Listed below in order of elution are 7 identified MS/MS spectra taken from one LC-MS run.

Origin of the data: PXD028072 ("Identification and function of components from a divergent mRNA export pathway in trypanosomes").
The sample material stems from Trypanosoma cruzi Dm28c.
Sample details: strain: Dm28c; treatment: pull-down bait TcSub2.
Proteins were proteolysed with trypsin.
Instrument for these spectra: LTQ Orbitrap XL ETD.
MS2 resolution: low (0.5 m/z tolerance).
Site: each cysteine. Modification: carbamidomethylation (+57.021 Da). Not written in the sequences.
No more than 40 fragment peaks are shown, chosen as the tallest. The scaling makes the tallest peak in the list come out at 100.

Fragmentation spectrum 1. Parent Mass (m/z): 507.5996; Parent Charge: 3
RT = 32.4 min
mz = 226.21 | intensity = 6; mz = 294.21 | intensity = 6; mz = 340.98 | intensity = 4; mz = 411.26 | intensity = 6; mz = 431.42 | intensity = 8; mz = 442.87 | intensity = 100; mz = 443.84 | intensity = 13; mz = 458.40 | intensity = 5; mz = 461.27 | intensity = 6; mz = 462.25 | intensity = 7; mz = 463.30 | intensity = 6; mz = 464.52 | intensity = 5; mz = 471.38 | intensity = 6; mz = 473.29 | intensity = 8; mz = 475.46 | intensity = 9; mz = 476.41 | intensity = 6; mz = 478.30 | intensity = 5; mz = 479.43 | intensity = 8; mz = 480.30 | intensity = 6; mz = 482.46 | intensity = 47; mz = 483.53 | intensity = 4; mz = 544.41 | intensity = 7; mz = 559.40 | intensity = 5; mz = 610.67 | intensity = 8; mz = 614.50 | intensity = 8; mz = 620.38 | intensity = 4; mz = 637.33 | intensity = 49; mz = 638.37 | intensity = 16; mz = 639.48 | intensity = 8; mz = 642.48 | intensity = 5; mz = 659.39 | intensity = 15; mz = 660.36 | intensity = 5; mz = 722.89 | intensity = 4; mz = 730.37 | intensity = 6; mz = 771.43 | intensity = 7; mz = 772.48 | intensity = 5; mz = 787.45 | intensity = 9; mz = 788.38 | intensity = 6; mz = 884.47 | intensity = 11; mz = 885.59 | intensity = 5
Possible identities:
  KPQGPEPGADIHFK (99%)
PTMs: none
Precursor mass error: -0.9 ppm
Cleavages seen: 8 of 13
Neutral mass: 1519.777 Da
Fragment assignments: 226.21 = b2; 294.21 = y2; 411.26 = b4; 431.42 = y3 or b9^2; 442.87 = y8^2; 544.41 = y4; 614.50 = b12^2; 620.38 = b6-NH3; 637.33 = b6; 638.37 = b6 iso1; 659.39 = y5; 660.36 = y5 iso1; 730.37 = y6; 787.45 = y7; 788.38 = y7 iso1; 884.47 = y8; 885.59 = y8 iso1

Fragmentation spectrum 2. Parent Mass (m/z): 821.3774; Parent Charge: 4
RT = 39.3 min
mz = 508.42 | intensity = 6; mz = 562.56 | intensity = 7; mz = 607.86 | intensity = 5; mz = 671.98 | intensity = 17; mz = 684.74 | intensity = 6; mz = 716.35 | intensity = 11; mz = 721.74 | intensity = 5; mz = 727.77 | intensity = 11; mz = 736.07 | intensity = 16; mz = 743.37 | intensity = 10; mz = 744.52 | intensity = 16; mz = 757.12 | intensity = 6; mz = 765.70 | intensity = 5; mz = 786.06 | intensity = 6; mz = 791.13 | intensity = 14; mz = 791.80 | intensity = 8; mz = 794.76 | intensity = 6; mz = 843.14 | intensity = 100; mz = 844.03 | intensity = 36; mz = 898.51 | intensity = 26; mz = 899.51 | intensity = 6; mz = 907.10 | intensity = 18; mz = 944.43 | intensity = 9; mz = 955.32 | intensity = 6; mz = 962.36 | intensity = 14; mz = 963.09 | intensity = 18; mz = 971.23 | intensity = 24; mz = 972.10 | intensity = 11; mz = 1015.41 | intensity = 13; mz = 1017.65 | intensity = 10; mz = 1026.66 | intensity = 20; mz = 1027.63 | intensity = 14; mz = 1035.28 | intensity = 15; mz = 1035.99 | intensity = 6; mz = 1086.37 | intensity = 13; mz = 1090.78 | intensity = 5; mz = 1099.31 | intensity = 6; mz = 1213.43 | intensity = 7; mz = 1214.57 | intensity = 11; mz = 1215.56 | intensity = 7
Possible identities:
  MFAHGGDPMAAQQQQPGVM[Oxidation]APTSGQPHQFSK (90%)
PTMs: oxidation on M19
Precursor mass error: +0.0 ppm
Cleavages seen: 10 of 30
Neutral mass: 3281.480 Da
Fragment assignments: 562.56 = y16^3; 671.98 = b13^2; 716.35 = b7; 736.07 = b14^2; 743.37 = y6; 794.76 = y15^2; 843.14 = y16^2; 907.10 = y17^2; 944.43 = b9; 971.23 = y18^2; 1015.41 = y9 or b10; 1035.28 = y19^2 or b20^2; 1086.37 = b11; 1213.43 = y11; 1214.57 = b12; 1215.56 = b12 iso1

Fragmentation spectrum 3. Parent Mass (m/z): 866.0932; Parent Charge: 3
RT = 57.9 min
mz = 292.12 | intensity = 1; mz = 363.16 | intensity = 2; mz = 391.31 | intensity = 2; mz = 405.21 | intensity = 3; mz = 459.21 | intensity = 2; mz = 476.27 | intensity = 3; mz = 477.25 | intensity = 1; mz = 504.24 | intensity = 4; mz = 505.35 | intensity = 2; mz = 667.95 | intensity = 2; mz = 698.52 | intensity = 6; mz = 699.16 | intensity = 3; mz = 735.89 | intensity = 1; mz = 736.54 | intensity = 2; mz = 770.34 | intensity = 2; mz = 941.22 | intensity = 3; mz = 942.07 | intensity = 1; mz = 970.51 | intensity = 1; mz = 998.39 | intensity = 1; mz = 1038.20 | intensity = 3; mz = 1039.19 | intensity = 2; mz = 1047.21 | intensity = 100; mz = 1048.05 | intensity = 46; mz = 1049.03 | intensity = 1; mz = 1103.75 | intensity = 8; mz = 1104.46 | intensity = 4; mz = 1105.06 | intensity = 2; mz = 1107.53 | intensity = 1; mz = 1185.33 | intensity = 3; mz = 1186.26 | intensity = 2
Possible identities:
  VGAYIPDCCLLGGIHAEGPVINDR (90%)
PTMs: only the fixed ones
Precursor mass error: +0.2 ppm
Cleavages seen: 4 of 23
Neutral mass: 2595.258 Da
Fragment assignments: 476.27 = a5; 504.24 = b5; 941.22 = y17^2; 1038.20 = y19-H2O^2; 1047.21 = y19^2; 1103.75 = y20^2; 1185.33 = y21^2

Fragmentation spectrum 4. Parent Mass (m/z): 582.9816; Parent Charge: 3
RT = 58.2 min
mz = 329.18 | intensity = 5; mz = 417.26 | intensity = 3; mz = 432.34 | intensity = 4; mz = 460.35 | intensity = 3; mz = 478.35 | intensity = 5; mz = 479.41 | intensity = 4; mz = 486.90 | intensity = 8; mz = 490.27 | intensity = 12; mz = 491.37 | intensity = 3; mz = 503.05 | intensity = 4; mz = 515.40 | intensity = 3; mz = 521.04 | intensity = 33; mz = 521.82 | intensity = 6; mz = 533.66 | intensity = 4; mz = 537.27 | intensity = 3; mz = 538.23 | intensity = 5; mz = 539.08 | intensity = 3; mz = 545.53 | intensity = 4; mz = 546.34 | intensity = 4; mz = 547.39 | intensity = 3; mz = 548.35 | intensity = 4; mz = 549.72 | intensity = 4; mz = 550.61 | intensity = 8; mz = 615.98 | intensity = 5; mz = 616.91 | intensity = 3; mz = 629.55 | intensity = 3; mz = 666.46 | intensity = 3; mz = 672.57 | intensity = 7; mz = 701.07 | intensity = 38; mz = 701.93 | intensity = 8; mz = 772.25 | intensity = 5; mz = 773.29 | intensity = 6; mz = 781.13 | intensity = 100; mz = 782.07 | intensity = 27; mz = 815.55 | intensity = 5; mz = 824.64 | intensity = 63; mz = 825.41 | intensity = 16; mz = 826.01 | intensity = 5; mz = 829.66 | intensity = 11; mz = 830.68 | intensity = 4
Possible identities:
  VSCGIEEAKDLITALK (99%)
PTMs: only the fixed ones
Precursor mass error: -0.2 ppm
Cleavages seen: 7 of 15
Neutral mass: 1745.923 Da
Fragment assignments: 432.34 = y4; 486.90 = y9^2; 521.04 = y14^3; 615.98 = y11^2; 672.57 = y12^2; 701.07 = y13^2; 781.13 = y14^2; 824.64 = y15^2

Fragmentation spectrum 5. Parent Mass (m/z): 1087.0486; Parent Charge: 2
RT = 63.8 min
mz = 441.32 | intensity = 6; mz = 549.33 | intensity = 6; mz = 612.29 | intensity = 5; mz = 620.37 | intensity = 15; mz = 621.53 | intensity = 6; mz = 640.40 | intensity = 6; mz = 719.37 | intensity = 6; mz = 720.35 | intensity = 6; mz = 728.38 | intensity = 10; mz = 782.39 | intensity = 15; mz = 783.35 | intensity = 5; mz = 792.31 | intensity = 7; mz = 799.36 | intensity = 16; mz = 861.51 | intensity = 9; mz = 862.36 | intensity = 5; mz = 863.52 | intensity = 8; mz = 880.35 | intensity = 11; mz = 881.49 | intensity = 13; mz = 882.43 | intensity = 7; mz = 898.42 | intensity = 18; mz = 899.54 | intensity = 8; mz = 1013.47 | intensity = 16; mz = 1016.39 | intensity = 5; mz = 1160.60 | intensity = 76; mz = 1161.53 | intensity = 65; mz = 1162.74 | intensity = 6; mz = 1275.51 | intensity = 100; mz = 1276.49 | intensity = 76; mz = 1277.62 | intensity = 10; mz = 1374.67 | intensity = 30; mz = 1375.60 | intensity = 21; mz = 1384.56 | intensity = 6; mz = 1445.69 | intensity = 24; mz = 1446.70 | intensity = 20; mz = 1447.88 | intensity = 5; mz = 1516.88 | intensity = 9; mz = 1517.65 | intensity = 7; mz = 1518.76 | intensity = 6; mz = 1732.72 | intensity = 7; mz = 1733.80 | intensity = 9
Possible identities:
  GVANVSEAAVDPSDAAVANLFR (90%)
PTMs: none
Precursor mass error: +0.7 ppm
Cleavages seen: 10 of 21
Neutral mass: 2172.083 Da
Fragment assignments: 441.32 = b5; 549.33 = y4; 620.37 = y5; 621.53 = y5 iso1; 640.40 = b7-NH3; 719.37 = y6; 728.38 = b8; 782.39 = b9-NH3; 783.35 = b9-NH3 iso1; 799.36 = b9; 861.51 = y8; 862.36 = y8 iso1; 880.35 = b10-H2O; 881.49 = b10-NH3; 882.43 = b10-NH3 iso1; 898.42 = b10; 899.54 = b10 iso1; 1013.47 = b11; 1160.60 = y11; 1161.53 = y11 iso1; 1275.51 = y12; 1276.49 = y12 iso1; 1374.67 = y13; 1375.60 = y13 iso1; 1445.69 = y14; 1446.70 = y14 iso1; 1516.88 = y15; 1732.72 = y17; 1733.80 = y17 iso1

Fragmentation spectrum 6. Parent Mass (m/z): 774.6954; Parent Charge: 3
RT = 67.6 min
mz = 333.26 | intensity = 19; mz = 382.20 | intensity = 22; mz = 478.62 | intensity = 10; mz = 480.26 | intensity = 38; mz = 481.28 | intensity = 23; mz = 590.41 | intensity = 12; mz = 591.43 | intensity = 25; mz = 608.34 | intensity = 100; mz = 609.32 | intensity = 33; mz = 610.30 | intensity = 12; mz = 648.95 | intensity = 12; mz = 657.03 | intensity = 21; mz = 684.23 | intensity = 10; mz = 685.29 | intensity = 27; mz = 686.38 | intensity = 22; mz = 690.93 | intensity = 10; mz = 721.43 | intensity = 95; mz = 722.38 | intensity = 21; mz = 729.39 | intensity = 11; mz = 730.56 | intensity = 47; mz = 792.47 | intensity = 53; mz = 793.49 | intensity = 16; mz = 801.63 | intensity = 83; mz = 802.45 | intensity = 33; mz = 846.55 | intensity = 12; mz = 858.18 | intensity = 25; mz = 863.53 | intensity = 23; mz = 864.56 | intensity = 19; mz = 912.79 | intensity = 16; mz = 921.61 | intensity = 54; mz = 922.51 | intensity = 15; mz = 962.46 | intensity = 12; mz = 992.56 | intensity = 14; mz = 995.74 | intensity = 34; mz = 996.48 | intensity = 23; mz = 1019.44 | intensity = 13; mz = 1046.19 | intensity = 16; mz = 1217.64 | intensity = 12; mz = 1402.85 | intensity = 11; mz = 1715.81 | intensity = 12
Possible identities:
  YAFVGFDNTDSLEAALQM[Oxidation]TGR (99%)
PTMs: oxidation on M18
Precursor mass error: +0.4 ppm
Cleavages seen: 12 of 20
Neutral mass: 2321.064 Da
Fragment assignments: 333.26 = y3; 382.20 = b3; 480.26 = y4; 590.41 = y5-H2O; 608.34 = y5; 657.03 = b12-H2O^2; 685.29 = b6; 721.43 = y6; 722.38 = y6 iso1; 730.56 = b13^2; 792.47 = y7; 793.49 = y7 iso1; 801.63 = b15^2; 846.55 = y8-NH3; 858.18 = b16^2; 863.53 = y8; 921.61 = y17^2; 992.56 = y9; 995.74 = b18^2; 1046.19 = b19^2; 1217.64 = b11

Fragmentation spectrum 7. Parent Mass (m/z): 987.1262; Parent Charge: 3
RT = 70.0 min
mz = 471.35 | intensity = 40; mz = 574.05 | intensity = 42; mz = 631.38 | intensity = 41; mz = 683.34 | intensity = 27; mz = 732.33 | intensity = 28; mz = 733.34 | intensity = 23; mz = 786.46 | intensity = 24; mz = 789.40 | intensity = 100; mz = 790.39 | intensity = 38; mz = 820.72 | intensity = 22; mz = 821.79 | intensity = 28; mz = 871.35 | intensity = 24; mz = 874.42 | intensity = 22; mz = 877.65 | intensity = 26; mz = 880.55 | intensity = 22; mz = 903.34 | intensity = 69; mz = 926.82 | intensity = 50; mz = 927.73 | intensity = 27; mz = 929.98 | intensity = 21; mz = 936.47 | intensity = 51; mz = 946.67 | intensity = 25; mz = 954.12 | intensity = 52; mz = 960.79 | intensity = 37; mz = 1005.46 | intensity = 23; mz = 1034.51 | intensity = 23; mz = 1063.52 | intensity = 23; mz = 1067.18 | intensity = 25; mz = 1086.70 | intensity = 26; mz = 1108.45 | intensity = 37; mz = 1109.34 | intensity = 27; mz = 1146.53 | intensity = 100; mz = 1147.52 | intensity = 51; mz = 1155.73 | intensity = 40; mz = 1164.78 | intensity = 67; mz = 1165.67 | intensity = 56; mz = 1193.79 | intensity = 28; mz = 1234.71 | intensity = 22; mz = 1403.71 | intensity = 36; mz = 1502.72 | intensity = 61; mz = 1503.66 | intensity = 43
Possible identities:
  DLQTDGADYEPISYASSPLFGPCISGAK (90%)
PTMs: only the fixed ones
Precursor mass error: -0.9 ppm
Cleavages seen: 6 of 27
Neutral mass: 2958.357 Da
Fragment assignments: 574.05 = y11^2; 683.34 = b7-H2O; 732.33 = y7; 789.40 = y8; 790.39 = y8 iso1; 821.79 = y16^2; 926.82 = y18^2; 936.47 = y9; 1063.52 = y20-H2O^2; 1108.45 = b10; 1109.34 = b10 iso1; 1146.53 = y11; 1147.52 = y11 iso1